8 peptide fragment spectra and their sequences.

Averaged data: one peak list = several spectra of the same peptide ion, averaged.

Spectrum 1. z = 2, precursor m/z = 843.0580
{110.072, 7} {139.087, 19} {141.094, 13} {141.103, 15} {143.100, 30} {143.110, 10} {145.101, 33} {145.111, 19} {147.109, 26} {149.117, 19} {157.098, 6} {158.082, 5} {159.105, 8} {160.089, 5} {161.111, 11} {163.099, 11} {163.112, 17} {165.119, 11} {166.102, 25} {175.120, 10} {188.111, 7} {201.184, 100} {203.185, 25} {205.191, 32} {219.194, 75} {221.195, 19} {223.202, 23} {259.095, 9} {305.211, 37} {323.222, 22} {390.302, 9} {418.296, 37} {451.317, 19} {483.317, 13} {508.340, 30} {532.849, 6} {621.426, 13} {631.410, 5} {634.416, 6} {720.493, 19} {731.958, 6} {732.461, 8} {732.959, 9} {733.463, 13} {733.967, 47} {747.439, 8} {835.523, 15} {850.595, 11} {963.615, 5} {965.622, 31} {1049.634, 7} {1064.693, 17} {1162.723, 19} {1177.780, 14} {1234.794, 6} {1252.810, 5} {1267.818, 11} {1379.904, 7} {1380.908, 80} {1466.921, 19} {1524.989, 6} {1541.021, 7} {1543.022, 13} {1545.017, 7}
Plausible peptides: {"(itraq8)-IK(itraq8)DVIGK(itraq8)": 0.99}
Matched intensity: 24%
Bonds covered: 6 of 6
Protein: Polyribonucleotide nucleotidyltransferase (pnp, P05055)
What each peak is: 451.32 is y1, 508.34 is y2, 621.43 is y3, 720.49 is y4, 835.52 is y5, 1267.82 is y6, 634.42 is y6^2+, 418.30 is b1, 850.60 is b2, 965.62 is b3, 1064.69 is b4, 532.85 is b4^2+, 1177.78 is b5, 1234.79 is b6, 390.30 is a1, 305.21 is whole tag

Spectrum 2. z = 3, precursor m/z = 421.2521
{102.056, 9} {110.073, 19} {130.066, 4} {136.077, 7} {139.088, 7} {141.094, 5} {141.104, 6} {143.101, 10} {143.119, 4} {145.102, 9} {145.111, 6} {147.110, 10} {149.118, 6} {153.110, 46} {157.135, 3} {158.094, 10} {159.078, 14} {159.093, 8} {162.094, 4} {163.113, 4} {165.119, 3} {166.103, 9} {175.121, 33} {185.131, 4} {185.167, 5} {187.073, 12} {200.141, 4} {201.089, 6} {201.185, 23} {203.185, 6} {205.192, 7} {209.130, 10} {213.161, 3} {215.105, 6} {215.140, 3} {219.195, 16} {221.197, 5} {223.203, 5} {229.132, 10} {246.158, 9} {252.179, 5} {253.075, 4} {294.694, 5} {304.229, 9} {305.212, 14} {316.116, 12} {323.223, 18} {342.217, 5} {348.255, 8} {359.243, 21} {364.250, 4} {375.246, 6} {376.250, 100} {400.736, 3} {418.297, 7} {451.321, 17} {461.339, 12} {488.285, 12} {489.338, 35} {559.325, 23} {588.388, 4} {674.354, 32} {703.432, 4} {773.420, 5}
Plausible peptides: {"(itraq8)-ALVDAELAR": 0.99}
Matched intensity: 55%
Bonds covered: 8 of 8
Protein: Regulator of ribonuclease activity A (rraA, P0A8R0)
What each peak is: 175.12 is y1, 246.16 is y2, 359.24 is y3, 488.29 is y4, 559.33 is y5, 674.35 is y6, 773.42 is y7, 376.25 is b1, 489.34 is b2, 703.43 is b4, 158.09 is y1-NH3, 229.13 is y2-NH3, 342.22 is y3-NH3, 348.26 is a1, 461.34 is a2, 157.14 is LA-CO internal, 159.08 is DA-CO internal, 185.13 is LA internal, 185.17 is LV-CO internal, 187.07 is DA internal, 201.09 is AE internal, 213.16 is LV internal, 215.11 is VD internal, 316.12 is DAE internal, 102.06 is immonium E, 305.21 is whole tag

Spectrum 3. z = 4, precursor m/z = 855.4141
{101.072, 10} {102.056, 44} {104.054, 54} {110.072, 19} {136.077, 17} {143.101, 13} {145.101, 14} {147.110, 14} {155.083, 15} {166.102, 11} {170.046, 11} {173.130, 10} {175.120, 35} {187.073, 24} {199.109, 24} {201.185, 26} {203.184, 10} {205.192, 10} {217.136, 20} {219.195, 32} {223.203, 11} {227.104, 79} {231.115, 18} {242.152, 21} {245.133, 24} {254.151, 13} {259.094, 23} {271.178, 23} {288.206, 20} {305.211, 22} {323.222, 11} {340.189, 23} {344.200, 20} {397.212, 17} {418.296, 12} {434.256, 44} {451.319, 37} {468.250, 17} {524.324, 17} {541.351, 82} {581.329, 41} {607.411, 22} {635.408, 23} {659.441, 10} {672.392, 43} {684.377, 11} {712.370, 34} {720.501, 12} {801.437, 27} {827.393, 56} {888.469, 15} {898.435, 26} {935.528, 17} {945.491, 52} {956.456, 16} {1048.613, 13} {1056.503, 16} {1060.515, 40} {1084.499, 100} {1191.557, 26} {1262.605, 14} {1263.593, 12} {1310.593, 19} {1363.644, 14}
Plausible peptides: {"(itraq8)-EFMDAGEPEIGAIMLFTAMDGSEMPGVIR": 0.99}
Matched intensity: 73%
Bonds covered: 18 of 28
Protein: FKBP-type 16 kDa peptidyl-prolyl cis-trans isomerase (fkpB, P0AEM0)
What each peak is: 175.12 is y1, 288.21 is y2, 541.35 is y5, 271.18 is y5^2+, 672.39 is y6, 801.44 is y7, 888.47 is y8, 945.49 is y9, 1060.52 is y10, 1191.56 is y11, 1262.61 is y12, 1363.64 is y13, 434.26 is b1, 581.33 is b2, 712.37 is b3, 827.39 is b4, 898.44 is b5, 1084.50 is b7, 1310.59 is b9, 524.32 is y5-NH3, 684.38 is a3, 1056.50 is a7, 155.08 is PG internal, 187.07 is DA internal, 199.11 is EP-CO internal, 217.14 is IM-CO internal, 227.10 is EP internal, 242.15 is IGA internal, 245.13 is IM internal, 254.15 is PGV internal, 340.19 is PEI internal, 397.21 is PEIG internal, 468.25 is PEIGA internal, 102.06 is immonium E, 104.05 is immonium M, 305.21 is whole tag, 1263.59 is y12 M+1

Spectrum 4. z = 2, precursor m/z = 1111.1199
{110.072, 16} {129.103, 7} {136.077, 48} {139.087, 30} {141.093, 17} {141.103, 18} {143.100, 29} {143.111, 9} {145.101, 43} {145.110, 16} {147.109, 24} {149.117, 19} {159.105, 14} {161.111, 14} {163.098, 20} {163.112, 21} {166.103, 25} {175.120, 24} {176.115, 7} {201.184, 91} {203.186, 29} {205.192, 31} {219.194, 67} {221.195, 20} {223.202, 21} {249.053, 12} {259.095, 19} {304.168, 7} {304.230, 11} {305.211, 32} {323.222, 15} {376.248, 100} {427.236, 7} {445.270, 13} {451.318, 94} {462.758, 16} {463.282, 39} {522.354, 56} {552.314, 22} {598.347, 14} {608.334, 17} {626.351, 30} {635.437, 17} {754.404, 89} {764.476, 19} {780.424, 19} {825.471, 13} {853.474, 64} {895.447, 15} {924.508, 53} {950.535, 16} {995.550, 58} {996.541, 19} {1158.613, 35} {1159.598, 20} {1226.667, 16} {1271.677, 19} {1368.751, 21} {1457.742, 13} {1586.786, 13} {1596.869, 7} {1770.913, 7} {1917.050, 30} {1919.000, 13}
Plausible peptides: {"(itraq8)-ASYQVAAYLADEIAK(itraq8)": 0.99}
Matched intensity: 54%
Bonds covered: 13 of 14
What each peak is: 451.32 is y1, 522.35 is y2, 635.44 is y3, 764.48 is y4, 950.54 is y6, 1226.67 is y8, 1368.75 is y10, 376.25 is b1, 463.28 is b2, 626.35 is b3, 754.40 is b4, 853.47 is b5, 924.51 is b6, 995.55 is b7, 1158.61 is b8, 1271.68 is b9, 1457.74 is b11, 1586.79 is b12, 1770.91 is b14, 445.27 is b2-H2O, 608.33 is b3-H2O, 598.35 is a3, 825.47 is a5, 136.08 is immonium Y, 305.21 is whole tag, 996.54 is b7 M+1, 1159.60 is b8 M+1

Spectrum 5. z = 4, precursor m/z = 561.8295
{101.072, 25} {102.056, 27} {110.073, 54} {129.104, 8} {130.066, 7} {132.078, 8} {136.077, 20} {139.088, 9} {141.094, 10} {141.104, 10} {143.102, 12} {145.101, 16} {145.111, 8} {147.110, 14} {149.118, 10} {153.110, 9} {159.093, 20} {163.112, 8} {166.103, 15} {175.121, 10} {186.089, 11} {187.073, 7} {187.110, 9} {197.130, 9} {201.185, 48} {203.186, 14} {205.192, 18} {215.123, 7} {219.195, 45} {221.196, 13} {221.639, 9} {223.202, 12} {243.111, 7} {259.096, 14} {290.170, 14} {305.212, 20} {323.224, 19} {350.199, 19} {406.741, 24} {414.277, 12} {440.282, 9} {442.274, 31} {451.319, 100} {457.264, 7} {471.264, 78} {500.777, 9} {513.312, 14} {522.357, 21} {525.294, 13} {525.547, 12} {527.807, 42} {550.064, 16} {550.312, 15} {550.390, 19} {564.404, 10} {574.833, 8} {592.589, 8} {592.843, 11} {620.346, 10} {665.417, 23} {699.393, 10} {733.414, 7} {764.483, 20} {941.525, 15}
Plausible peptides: {"(itraq8)-HAWLELANQIVDVK(itraq8)": 0.99}
Matched intensity: 52%
Bonds covered: 11 of 13
Protein: Nickel-binding periplasmic protein (nikA, P33590)
What each peak is: 451.32 is y1, 550.39 is y2, 665.42 is y3, 764.48 is y4, 442.27 is b1, 221.64 is b1^2+, 513.31 is b2, 699.39 is b3, 350.20 is b3^2+, 406.74 is b4^2+, 941.53 is b5, 471.26 is b5^2+, 527.81 is b6^2+, 620.35 is b8^2+, 414.28 is a1, 186.09 is AN internal, 243.11 is NQ internal, 101.07 is immonium Q, 102.06 is immonium E, 110.07 is immonium H, 159.09 is immonium W, 305.21 is whole tag

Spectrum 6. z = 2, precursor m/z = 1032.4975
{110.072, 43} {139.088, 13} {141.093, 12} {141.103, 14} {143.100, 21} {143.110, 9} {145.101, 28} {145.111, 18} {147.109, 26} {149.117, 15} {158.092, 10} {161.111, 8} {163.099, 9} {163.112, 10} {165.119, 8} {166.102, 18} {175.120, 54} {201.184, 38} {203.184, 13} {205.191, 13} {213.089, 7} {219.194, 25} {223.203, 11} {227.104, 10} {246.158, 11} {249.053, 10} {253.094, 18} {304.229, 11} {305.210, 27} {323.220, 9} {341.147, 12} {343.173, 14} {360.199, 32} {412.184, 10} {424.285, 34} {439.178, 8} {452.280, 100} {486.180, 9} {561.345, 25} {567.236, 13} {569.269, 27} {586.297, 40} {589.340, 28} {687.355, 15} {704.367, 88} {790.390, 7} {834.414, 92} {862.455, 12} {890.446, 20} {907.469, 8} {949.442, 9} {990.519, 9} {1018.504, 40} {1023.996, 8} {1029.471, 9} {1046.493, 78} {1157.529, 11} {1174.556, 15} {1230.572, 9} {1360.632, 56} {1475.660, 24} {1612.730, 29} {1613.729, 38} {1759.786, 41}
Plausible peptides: {"(itraq8)-FHDWQPDFTPENAR": 0.99}
Matched intensity: 73%
Bonds covered: 12 of 13
What each peak is: 175.12 is y1, 246.16 is y2, 360.20 is y3, 586.30 is y5, 687.36 is y6, 834.41 is y7, 949.44 is y8, 1046.49 is y9, 1174.56 is y10, 1360.63 is y11, 1475.66 is y12, 1612.73 is y13, 452.28 is b1, 589.34 is b2, 704.37 is b3, 890.45 is b4, 1018.50 is b5, 1230.57 is b7, 158.09 is y1-NH3, 343.17 is y3-NH3, 569.27 is y5-NH3, 1029.47 is y9-NH3, 1157.53 is y10-NH3, 424.29 is a1, 561.35 is a2, 862.46 is a4, 990.52 is a5, 1024.00 is prec-NH3^2+, 213.09 is PD internal, 227.10 is PE internal, 253.09 is HD internal, 341.15 is QPD internal, 412.18 is PENA internal, 439.18 is HDW internal, 567.24 is HDWQ internal, 110.07 is immonium H, 305.21 is whole tag, 1613.73 is y13 M+1

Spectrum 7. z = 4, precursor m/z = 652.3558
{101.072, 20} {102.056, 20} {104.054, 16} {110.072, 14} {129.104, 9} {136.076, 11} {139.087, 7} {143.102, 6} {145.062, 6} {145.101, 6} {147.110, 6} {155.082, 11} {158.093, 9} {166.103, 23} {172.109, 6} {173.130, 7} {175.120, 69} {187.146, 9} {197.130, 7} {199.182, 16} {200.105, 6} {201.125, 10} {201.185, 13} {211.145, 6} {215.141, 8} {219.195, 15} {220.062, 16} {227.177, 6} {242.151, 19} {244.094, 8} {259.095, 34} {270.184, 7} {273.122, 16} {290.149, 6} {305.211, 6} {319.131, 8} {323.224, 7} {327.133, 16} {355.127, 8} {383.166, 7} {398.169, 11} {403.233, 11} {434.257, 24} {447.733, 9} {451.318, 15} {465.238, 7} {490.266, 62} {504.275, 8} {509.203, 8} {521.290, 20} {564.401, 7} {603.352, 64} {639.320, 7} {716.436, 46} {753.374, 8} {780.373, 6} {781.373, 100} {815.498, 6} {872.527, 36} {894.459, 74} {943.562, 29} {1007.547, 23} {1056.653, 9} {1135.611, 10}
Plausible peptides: {"(itraq8)-ESMEIIQAN(deam)GATLAGVLISLDR": 0.99}
Matched intensity: 72%
Bonds covered: 16 of 21
Protein: Orotate phosphoribosyltransferase (pyrE, P0A7E3)
What each peak is: 175.12 is y1, 290.15 is y2, 403.23 is y3, 490.27 is y4, 603.35 is y5, 716.44 is y6, 815.50 is y7, 872.53 is y8, 943.56 is y9, 1056.65 is y10, 434.26 is b1, 521.29 is b2, 781.37 is b4, 894.46 is b5, 1007.55 is b6, 1135.61 is b7, 158.09 is y1-NH3, 273.12 is y2-NH3, 753.37 is a4, 172.11 is QA-CO internal, 173.13 is IS-CO internal, 187.15 is TL-CO internal, 197.13 is TL-H2O internal, 199.18 is II-CO internal, 200.11 is QA internal, 201.13 is IS internal, 215.14 is TL internal, 227.18 is II internal, 242.15 is IQ internal, 244.09 is AN(deam)G internal, 270.18 is GVL internal, 101.07 is immonium Q, 102.06 is immonium E, 104.05 is immonium M, 305.21 is whole tag

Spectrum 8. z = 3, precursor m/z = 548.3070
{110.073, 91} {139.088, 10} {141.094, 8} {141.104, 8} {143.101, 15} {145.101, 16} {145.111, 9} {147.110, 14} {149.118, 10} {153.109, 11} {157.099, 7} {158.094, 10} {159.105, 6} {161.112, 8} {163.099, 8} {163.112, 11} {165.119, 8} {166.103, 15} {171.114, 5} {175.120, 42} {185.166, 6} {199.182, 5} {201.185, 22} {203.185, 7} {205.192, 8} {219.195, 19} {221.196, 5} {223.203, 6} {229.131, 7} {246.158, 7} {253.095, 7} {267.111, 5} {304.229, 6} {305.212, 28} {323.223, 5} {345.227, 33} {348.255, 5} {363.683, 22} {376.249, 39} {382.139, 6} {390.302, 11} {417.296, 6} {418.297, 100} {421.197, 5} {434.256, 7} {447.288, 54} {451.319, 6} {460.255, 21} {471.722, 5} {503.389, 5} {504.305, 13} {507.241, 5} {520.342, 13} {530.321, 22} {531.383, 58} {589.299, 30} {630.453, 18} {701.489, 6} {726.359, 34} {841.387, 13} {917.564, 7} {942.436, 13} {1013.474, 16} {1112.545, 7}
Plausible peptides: {"(itraq8)-IIVATDHEDVAR": 0.99}
Matched intensity: 60%
Bonds covered: 11 of 11
Protein: 3-deoxy-manno-octulosonate cytidylyltransferase (kdsB, P04951)
What each peak is: 175.12 is y1, 246.16 is y2, 345.23 is y3, 460.26 is y4, 589.30 is y5, 726.36 is y6, 363.68 is y6^2+, 841.39 is y7, 421.20 is y7^2+, 942.44 is y8, 471.72 is y8^2+, 1013.47 is y9, 507.24 is y9^2+, 1112.55 is y10, 418.30 is b1, 531.38 is b2, 630.45 is b3, 701.49 is b4, 917.56 is b6, 158.09 is y1-NH3, 229.13 is y2-NH3, 390.30 is a1, 503.39 is a2, 171.11 is VA internal, 253.10 is DH internal, 267.11 is HE internal, 382.14 is DHE internal, 110.07 is immonium H, 305.21 is whole tag

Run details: The biological source of the sample is Escherichia coli. Dissociation method: HCD.